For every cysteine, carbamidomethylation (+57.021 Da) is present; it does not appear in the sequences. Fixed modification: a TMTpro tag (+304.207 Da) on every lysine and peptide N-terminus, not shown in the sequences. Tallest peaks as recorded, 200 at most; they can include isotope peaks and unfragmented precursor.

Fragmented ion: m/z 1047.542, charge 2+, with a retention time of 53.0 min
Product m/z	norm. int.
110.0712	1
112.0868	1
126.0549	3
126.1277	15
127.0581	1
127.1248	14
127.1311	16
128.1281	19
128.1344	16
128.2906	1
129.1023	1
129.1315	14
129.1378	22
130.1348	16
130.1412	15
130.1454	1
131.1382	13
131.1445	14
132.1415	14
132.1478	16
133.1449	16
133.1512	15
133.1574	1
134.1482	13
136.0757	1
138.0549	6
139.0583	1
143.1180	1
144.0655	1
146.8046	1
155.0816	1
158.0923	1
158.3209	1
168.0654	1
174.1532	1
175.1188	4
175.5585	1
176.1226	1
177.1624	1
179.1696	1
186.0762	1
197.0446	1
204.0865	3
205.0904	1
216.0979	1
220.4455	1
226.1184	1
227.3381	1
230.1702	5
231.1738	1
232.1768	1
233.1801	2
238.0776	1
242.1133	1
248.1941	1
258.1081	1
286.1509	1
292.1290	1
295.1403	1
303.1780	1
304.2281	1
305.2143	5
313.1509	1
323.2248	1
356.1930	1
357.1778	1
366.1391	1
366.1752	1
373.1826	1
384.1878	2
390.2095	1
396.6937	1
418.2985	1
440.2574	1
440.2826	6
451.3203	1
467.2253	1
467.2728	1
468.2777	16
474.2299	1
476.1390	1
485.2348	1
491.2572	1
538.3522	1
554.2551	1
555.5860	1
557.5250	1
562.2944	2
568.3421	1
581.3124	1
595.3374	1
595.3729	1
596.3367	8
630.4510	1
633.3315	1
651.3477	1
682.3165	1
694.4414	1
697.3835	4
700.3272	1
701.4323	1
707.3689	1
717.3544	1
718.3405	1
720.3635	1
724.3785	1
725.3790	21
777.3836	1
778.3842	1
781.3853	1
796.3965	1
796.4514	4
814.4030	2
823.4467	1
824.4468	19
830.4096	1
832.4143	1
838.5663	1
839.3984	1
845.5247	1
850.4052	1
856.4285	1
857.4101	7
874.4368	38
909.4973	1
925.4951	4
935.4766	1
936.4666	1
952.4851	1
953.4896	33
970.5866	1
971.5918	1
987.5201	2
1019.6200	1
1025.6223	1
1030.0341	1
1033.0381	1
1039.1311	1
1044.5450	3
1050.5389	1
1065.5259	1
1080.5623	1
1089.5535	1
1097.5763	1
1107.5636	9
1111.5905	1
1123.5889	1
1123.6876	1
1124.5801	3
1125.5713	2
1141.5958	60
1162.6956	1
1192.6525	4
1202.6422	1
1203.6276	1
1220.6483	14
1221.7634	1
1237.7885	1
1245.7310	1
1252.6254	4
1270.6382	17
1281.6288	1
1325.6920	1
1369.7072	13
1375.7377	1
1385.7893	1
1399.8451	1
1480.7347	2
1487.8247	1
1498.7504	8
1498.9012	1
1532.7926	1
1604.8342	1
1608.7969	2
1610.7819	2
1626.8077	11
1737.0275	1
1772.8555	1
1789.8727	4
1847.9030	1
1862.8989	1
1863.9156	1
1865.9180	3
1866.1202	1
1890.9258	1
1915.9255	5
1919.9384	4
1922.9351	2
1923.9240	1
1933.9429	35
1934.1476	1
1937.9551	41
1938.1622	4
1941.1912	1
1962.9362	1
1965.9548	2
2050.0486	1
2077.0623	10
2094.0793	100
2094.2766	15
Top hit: YQEVEPGIPGSAATSQR
Reliability: high
Mods: only the fixed ones; Formula: C84[13C]7H145N23[15N]2O31; Monoisotopic mass: 2093.0714 Da; Explained intensity: 77%; Bond coverage: 16 of 16; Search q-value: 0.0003; Residues whose order the peaks leave open: none
Interpreted peaks: [(112.0868, "Imm-R-NH3"), (126.1277, "reporter"), (127.1248, "reporter"), (127.1311, "reporter"), (128.1281, "reporter"), (128.1344, "reporter"), (129.1315, "reporter"), (129.1378, "reporter"), (130.1348, "reporter"), (130.1412, "reporter"), (130.1454, "reporter"), (131.1382, "reporter"), (131.1445, "reporter"), (132.1415, "reporter"), (132.1478, "reporter"), (133.1449, "reporter"), (133.1512, "reporter"), (133.1574, "reporter"), (134.1482, "reporter"), (136.0757, "Imm-Y"), (155.0816, "PG internal"), (158.0923, "y1-NH3"), (175.1188, "y1"), (176.1226, "y1 iso1"), (216.0979, "SQ internal"), (242.1133, "PGS internal"), (258.1081, "QE internal"), (286.1509, "y2-NH3"), (303.1780, "y2"), (305.2143, "whole tag"), (313.1509, "PGSA internal"), (357.1778, "QEV internal"), (373.1826, "y3-NH3"), (384.1878, "PGSAA internal"), (390.2095, "y3"), (440.2826, "a1"), (468.2777, "b1"), (474.2299, "y4-NH3"), (485.2348, "PGSAAT internal"), (491.2572, "y4"), (562.2944, "y5"), (568.3421, "a2"), (596.3367, "b2"), (633.3315, "y6"), (697.3835, "a3"), (707.3689, "b3-H2O"), (720.3635, "y7"), (725.3790, "b3"), (777.3836, "y8"), (796.4514, "a4"), (824.4468, "b4"), (856.4285, "y9-H2O"), (857.4101, "y9-NH3"), (874.4368, "y9"), (925.4951, "a5"), (935.4766, "b5-H2O"), (936.4666, "b5-NH3"), (953.4896, "b5"), (987.5201, "y10"), (1044.5450, "y11"), (1050.5389, "b6"), (1089.5535, "b7-H2O"), (1107.5636, "b7"), (1123.5889, "y12-H2O"), (1141.5958, "y12"), (1192.6525, "a8"), (1202.6422, "b8-H2O"), (1203.6276, "b8-NH3"), (1220.6483, "b8"), (1252.6254, "y13-H2O"), (1270.6382, "y13"), (1369.7072, "y14"), (1480.7347, "y15-H2O"), (1498.7504, "y15"), (1532.7926, "b12"), (1608.7969, "y16-H2O"), (1626.8077, "y16"), (2094.0793, "precursor")]

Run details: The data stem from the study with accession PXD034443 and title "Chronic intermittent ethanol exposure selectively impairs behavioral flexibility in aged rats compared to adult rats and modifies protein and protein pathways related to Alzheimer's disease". The origin of the sample is Rattus norvegicus. Conditions of this sample: material: hippocampus; time: young adult (8 weeks old at start); tmt mix: ethanol gavage and water gavage rats; fraction: 15. enzyme=trypsin. The instrument in this experiment was Q Exactive HF.